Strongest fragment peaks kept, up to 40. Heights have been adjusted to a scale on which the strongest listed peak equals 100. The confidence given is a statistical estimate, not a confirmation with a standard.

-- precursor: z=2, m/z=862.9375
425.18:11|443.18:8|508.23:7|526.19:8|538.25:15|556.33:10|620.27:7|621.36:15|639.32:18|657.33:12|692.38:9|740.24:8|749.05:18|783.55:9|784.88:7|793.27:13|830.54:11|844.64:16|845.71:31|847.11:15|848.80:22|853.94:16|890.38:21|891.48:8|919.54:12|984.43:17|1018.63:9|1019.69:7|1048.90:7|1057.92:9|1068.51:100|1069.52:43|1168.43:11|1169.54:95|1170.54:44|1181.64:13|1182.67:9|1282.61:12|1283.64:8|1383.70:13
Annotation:
- 1068.51: y8+
- 1169.54: y9+
- 1170.54: y9+ iso1
- 1069.52: y8+ iso1
- 639.32: b6-H2O+
- 749.05: y12++
- 853.94: prec-H2O++
- 538.25: b5-H2O+
- 1383.70: y11+
- 657.33: b6+
- 1282.61: y10+
- 425.18: b4-H2O+
- 556.33: b5+
- 692.38: y11++ or y5-NH3+
- 1283.64: y10+ iso1
- 443.18: b4+
Top hit: VELTITPDFQWDEK[+4.0251], highly likely
Elemental formula: C79H113[2H]4N17O26 | Error: -0.1 ppm | Explained intensity: 59% | Bonds covered: 5 of 13 | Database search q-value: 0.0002 | Order taken from the database: V1-E2, P7-K14

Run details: This sample is of Homo sapiens origin. Sample conditions: strain: Flp-In T-REx 293; material: cells; time: 3 h induction. Digested with trypsin. The mass spectrometer was LTQ Orbitrap Elite. Fragment masses are of low resolution, good to about 0.5 m/z.